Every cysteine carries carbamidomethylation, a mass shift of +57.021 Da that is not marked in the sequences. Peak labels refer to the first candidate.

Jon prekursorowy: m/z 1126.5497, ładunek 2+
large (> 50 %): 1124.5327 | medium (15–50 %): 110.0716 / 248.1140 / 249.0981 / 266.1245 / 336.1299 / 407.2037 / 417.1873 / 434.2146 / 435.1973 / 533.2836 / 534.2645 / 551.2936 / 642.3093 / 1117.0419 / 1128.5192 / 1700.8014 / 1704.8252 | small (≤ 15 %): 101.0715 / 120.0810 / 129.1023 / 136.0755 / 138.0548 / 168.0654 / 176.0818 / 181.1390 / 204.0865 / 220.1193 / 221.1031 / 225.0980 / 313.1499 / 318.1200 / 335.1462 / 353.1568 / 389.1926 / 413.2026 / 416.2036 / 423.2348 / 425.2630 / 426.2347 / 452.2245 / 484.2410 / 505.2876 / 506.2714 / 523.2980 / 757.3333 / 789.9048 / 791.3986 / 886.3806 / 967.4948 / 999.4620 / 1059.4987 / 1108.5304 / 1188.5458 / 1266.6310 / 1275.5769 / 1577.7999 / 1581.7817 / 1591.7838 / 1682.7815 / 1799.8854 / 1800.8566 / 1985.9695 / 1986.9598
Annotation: 101.0715 is a1, 110.0716 is H immonium, 120.0810 is F immonium, 129.1023 is y1-H2O, 136.0755 is Y immonium, 225.0980 is internal HS, 248.1140 is b2-H2O, 249.0981 is b2-NH3, 266.1245 is b2, 313.1499 is internal PSQ, 335.1462 is b3-H2O, 336.1299 is b3-NH3, 353.1568 is b3, 423.2348 is internal HSVV, 426.2347 is internal PSQI, 434.2146 is b4-H2O, 435.1973 is b4-NH3, 452.2245 is b4, 484.2410 is y4, 523.2980 is a5, 533.2836 is b5-H2O, 534.2645 is b5-NH3, 551.2936 is b5, 642.3093 is y6, 757.3333 is y7, 886.3806 is y8, 999.4620 is y9, 1117.0419 is parent-H2O²⁺, 1275.5769 is y11, 1591.7838 is b14-H2O, 1682.7815 is y15-H2O, 1700.8014 is y15, 1799.8854 is y16, 1985.9695 is y18, 1986.9598 is y18 13C
ID: QHSVVPSQIFELEDGTSSYK with an M+1 precursor
Conf.: probable
Competing matches: nothing close
Cleavages seen: 10 of 19
Measured neutral mass: 2251.085 Da (M+1 peak)

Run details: The sample was taken from Homo sapiens. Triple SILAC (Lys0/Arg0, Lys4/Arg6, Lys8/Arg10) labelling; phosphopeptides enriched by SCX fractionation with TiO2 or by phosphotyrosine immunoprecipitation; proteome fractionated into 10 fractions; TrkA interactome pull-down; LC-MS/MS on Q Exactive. Sample details: strain: SH-SY5Y; material: cells; genotype: tetracycline-inducible TrkA expression, induced; treatment: NGF, unstimulated control (SILAC mix); method: Q Exactive, triple SILAC labelling; extract: whole proteome, fractionated; silac time points: 0, 24, 48 h; fraction: F6. enzyme=trypsin. Fragmented by HCD.